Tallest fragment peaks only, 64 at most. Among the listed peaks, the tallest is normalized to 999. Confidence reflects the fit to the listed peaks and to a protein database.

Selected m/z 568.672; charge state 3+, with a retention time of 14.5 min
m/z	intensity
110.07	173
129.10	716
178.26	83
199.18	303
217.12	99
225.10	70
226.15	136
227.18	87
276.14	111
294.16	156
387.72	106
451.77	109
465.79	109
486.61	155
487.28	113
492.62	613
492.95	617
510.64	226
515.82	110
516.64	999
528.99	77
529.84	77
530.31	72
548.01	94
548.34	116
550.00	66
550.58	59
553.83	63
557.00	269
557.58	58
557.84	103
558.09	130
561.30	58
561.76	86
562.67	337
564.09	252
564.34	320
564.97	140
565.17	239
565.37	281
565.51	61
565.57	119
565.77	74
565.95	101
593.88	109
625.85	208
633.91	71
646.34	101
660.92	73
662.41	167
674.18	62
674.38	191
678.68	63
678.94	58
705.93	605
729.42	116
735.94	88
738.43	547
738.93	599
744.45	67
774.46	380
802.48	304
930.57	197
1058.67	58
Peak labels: 110.07 Imm-H; 129.10 a2; 217.12 y2; 276.14 b3-H2O; 294.16 b3; 387.72 b7(2+); 451.77 b8(2+); 465.79 y8(2+); 515.82 b9(2+); 516.64 y13(3+); 529.84 y9(2+); 562.67 precursor-H2O(3+); 593.88 y10(2+); 646.34 b6; 662.41 y11(2+); 674.38 y6; 705.93 y12(2+); 744.45 b13(2+); 774.46 y13(2+); 802.48 y7; 930.57 y8; 1058.67 y9
Proposed peptide: GVHSHKKKKIRTSPT
Confidence: 99%
Mods: none
Formula: C74H130N26O20
Share of listed intensity explained: 43%
Bond coverage: 9 of 14
Species: Homo sapiens
Order not shown by the fragments: G1-V2, I10-S13, P14-T15

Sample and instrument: The sample is from Homo sapiens. Sample conditions: material: brain tumor tissue; clinical group: medulloblastoma; extract: HLA class II immunoprecipitation (Tü39 and L243). Prep note: protease digestion skipped. For these measurements the instrument was Orbitrap Fusion Lumos and fragmentation was done by HCD.